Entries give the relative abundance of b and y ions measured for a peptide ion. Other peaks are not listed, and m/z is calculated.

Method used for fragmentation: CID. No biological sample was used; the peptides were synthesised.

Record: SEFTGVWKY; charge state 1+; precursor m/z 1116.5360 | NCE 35
310.176	1	y(2)
364.150	6	b(3)
465.198	5	b(4)
496.255	75	y(3)
522.219	11	b(5)
595.324	7	y(4)
621.288	48	b(6)
652.345	20	y(5)
753.393	35	y(6)
807.367	100	b(7)
900.461	81	y(7)
935.462	14	b(8)
1029.504	1	y(8)

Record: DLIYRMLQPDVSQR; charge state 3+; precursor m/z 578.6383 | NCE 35
175.119	1	y(1)
195.608	1	y(3)++
229.118	17	b(2)
245.143	1	y(4)++
302.656	1	y(5)++
303.178	2	y(2)
331.187	1	b(5)++
342.202	12	b(3)
351.182	58	y(6)++
390.210	7	y(3)
396.707	1	b(6)++
415.212	6	y(7)++
453.249	13	b(7)++
471.754	1	y(8)++
489.278	8	y(4)
505.266	2	b(4)
517.279	61	b(8)++
537.274	3	y(9)++
565.805	5	b(9)++
604.305	5	y(5)
615.325	9	y(10)++
623.318	1	b(10)++
661.367	2	b(5)
672.853	5	b(11)++
696.856	96	y(11)++
701.358	100	y(6)
716.369	1	b(12)++
753.398	81	y(12)++
780.398	2	b(13)++
792.407	5	b(6)
809.940	1	y(13)++
829.416	12	y(7)
905.491	7	b(7)
942.500	1	y(8)
1033.550	19	b(8)
1073.541	1	y(9)
1229.642	1	y(10)
1245.630	1	b(10)
1392.705	1	y(11)

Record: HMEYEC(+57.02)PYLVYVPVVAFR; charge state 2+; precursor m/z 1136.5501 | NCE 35
393.224	4	y(3)
398.149	6	b(3)
492.293	4	y(4)
525.311	1	y(9)++
561.213	7	b(4)
581.853	1	y(10)++
591.361	2	y(5)
612.247	1	b(9)++
661.781	2	b(10)++
663.384	1	y(11)++
688.414	100	y(6)
690.255	28	b(5)
743.312	2	b(11)++
787.482	34	y(7)
841.373	1	b(13)++
850.286	43	b(6)
856.447	1	y(14)++
890.907	2	b(14)++
940.442	1	b(15)++
947.339	4	b(7)
950.546	76	y(8)
1002.500	6	y(16)++
1049.494	48	b(17)++
1049.614	48	y(9)
1068.021	2	y(17)++
1110.402	16	b(8)
1162.698	17	y(10)
1223.486	31	b(9)
1322.554	50	b(10)
1325.762	10	y(11)
1422.814	95	y(12)
1485.618	22	b(11)
1582.845	41	y(13)
1584.686	74	b(12)
1681.739	1	b(13)
1711.888	14	y(14)
1780.807	2	b(14)
1874.951	14	y(15)
1879.876	4	b(15)
1950.913	1	b(16)

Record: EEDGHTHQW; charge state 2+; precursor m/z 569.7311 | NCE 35
205.097	15	y(1)
259.092	4	b(2)
333.156	40	y(2)
354.664	4	y(5)++
374.119	9	b(3)
383.175	14	y(6)++
403.657	17	b(7)++
440.688	38	y(7)++
467.686	100	b(8)++
470.215	17	y(3)
505.210	13	y(8)++
669.247	6	b(6)
708.321	8	y(5)
765.343	16	y(6)
806.306	49	b(7)
880.370	26	y(7)
934.365	23	b(8)
1009.412	1	y(8)

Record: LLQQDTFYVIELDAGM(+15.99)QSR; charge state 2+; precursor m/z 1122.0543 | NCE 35
355.234	2	b(3)
390.210	4	y(3)
483.293	2	b(4)
511.732	1	y(9)++
537.245	4	y(4)
568.274	1	y(10)++
594.266	17	y(5)
598.320	5	b(5)
665.304	27	y(6)
699.340	5	y(12)++
699.367	5	b(6)
780.331	48	y(7)
823.398	1	y(14)++
846.436	12	b(7)
880.912	1	y(15)++
893.415	41	y(8)
944.941	2	y(16)++
1009.499	27	b(8)
1022.457	100	y(9)
1065.512	7	y(18)++
1108.567	27	b(9)
1135.541	60	y(10)
1221.651	28	b(10)
1234.610	47	y(11)
1350.694	22	b(11)
1397.673	55	y(12)
1463.778	14	b(12)
1544.741	16	y(13)
1578.805	12	b(13)
1645.789	10	y(14)
1649.842	9	b(14)
1706.864	3	b(15)
1760.816	7	y(15)
1853.899	4	b(16)
1888.875	5	y(16)
1981.958	2	b(17)

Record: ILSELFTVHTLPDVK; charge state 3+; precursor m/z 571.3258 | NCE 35
181.108	1	y(3)++
227.175	24	b(2)
229.634	1	y(4)++
246.181	22	y(2)
286.176	1	y(5)++
314.207	2	b(3)
336.700	1	y(6)++
361.208	1	y(3)
405.229	3	y(7)++
443.250	3	b(4)
454.764	1	y(8)++
458.261	5	y(4)
505.287	4	y(9)++
520.792	1	b(9)++
556.334	4	b(5)
571.316	1	b(10)++
571.345	1	y(5)
578.822	6	y(10)++
627.858	4	b(11)++
635.364	10	y(11)++
672.393	3	y(6)
676.385	1	b(12)++
699.885	6	y(12)++
703.403	2	b(6)
743.401	100	y(13)++
783.432	1	b(14)++
799.943	32	y(14)++
804.450	2	b(7)
809.452	2	y(7)
903.519	1	b(8)
908.520	1	y(8)
1009.568	1	y(9)
1040.578	1	b(9)
1141.625	1	b(10)
1156.636	1	y(10)
1254.709	4	b(11)
1269.720	1	y(11)

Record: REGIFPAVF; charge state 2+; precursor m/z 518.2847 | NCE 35
166.086	11	y(1)
265.155	11	y(2)
286.151	1	b(2)
302.166	1	b(5)++
336.192	1	y(3)
343.172	1	b(3)
350.692	1	b(6)++
386.211	8	b(7)++
433.245	22	y(4)
435.745	100	b(8)++
456.257	7	b(4)
580.313	5	y(5)
603.325	24	b(5)
693.397	1	y(6)
700.378	1	b(6)
750.419	1	y(7)
771.415	29	b(7)
870.483	33	b(8)
879.461	1	y(8)

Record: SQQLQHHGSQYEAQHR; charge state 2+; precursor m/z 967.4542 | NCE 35
344.156	3	b(3)
440.236	3	y(3)
457.241	7	b(4)
511.274	21	y(4)
585.299	3	b(5)
640.316	12	y(5)
675.308	5	y(11)++
722.358	26	b(6)
795.880	6	y(13)++
803.379	9	y(6)
811.869	3	b(14)++
859.417	22	b(7)
880.398	23	b(15)++
931.438	4	y(7)
1003.470	2	b(9)
1018.470	4	y(8)
1075.492	100	y(9)
1131.529	8	b(10)
1212.550	36	y(10)
1294.592	5	b(11)
1349.609	52	y(11)
1423.635	17	b(12)
1477.668	5	y(12)
1590.752	5	y(13)
1622.731	7	b(14)
1759.790	14	b(15)

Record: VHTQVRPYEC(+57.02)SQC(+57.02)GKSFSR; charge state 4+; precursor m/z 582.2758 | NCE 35
175.119	1	y(1)
205.113	1	y(3)++
237.135	16	b(2)
241.142	1	b(6)+++
248.629	1	y(4)++
262.151	1	y(2)
281.138	1	y(7)+++
283.158	1	b(5)++
312.677	1	y(5)++
323.824	1	y(8)+++
338.182	1	b(3)
341.188	1	y(6)++
352.835	1	y(9)+++
361.209	1	b(6)++
370.861	1	b(9)+++
406.178	1	y(10)+++
409.219	1	y(3)
421.203	2	y(7)++
424.205	1	b(10)+++
449.192	1	y(11)+++
453.215	1	b(11)+++
466.241	1	b(4)
485.232	1	y(8)++
491.267	1	b(8)++
496.251	6	y(4)
528.748	3	y(9)++
535.898	2	y(13)+++
549.245	3	b(13)+++
555.788	5	b(9)++
565.309	5	b(5)
568.252	2	b(14)+++
587.931	1	y(14)+++
608.763	2	y(10)++
610.951	1	b(15)+++
620.954	6	y(15)+++
624.346	1	y(5)
635.803	1	b(10)++
639.961	1	b(16)+++
673.285	1	y(11)++
681.368	2	y(6)
697.323	100	y(17)+++
717.995	1	b(18)+++
721.410	1	b(6)
743.009	3	y(18)+++
743.349	4	b(12)++
818.463	1	b(7)
823.364	1	b(13)++
841.398	2	y(7)
851.875	1	b(14)++
915.922	1	b(15)++
930.928	1	y(15)++
959.438	1	b(16)++
969.457	1	y(8)
981.526	1	b(8)
994.957	1	y(16)++
1032.973	1	b(17)++
1056.489	1	y(9)
1076.489	1	b(18)++
1110.569	1	b(9)
1216.520	1	y(10)
1485.690	1	b(12)